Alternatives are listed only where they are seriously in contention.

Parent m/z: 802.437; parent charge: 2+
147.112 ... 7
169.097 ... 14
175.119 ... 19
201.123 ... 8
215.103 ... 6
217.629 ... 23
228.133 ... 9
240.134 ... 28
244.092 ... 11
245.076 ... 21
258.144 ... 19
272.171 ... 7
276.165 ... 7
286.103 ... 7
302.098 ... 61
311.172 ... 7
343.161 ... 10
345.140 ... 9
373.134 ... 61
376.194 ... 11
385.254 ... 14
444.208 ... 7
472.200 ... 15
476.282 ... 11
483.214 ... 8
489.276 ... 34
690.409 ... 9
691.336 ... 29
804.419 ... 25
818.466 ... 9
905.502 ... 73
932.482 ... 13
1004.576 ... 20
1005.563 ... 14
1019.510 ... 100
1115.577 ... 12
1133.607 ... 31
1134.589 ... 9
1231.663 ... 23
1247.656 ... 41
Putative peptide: LGSVNENLSVLLM[+15.9949]AK
Confidence: 0.90
Runners-up: VSAVDQVSQTISLTR, 0.05
Another sequence also explains some of the peaks.
PTMs: oxidation on M13
Elemental formula: C69H122N18O23S
Share of listed intensity explained: 19%
Backbone bonds with an ion: 6 of 14
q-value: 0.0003
Protein match: Mitochondrial enolase superfamily member 1 (ENOSF1, Q7L5Y1)
Location: 332-346
Taxon: Homo sapiens
Order not shown by the fragments: L1-S3, N7-S9, V10-A14
Ions assigned for the first candidate:
- 147.112: y1
- 690.409: y6
- 1004.576: y9
- 1133.607: y10
- 1247.656: y11
- 258.144: b3
- 201.123: y2-NH3
- 240.134: b3-H2O

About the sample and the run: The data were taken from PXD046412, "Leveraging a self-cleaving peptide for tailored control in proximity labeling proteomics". Sample source (organism): Homo sapiens. Protease for the digest: trypsin. Measurements were performed with Q Exactive HF as the instrument. Charge deconvolution was applied to those fragments whose charge was readable.